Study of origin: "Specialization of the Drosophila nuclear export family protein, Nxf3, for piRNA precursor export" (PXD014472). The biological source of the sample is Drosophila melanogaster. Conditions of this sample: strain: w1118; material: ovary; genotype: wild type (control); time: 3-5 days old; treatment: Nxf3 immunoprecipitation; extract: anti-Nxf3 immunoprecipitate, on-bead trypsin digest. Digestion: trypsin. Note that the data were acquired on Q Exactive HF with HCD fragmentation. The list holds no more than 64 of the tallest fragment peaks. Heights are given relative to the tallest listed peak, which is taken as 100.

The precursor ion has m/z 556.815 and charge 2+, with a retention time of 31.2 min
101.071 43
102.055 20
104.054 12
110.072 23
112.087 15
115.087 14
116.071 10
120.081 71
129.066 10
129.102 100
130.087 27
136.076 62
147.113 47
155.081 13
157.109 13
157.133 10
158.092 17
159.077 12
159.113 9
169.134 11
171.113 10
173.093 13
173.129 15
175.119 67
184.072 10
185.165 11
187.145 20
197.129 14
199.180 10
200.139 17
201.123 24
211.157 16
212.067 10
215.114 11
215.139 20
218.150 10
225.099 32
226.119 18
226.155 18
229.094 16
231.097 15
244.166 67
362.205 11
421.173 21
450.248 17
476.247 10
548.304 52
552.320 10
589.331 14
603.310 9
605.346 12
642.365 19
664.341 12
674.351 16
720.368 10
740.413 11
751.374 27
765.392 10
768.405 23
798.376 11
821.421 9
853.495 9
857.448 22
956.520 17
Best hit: RVSVYYIGR
Reliability: near certain
Formula: C51H81N15O13
Calculated mass: 1111.6138 Da
Taxon: Drosophila melanogaster
Peak identities:
- y1, 175.119
- y7, 857.448
- y8, 956.520
- b5, 605.346
- b6, 768.405
- y1-18, 157.109
- y1-17, 158.092
- y2-17, 215.114
- b6-17, 751.374
- a6, 740.413
- p-17^2+, 548.304
- imm R-17, 112.087
- imm Y, 136.076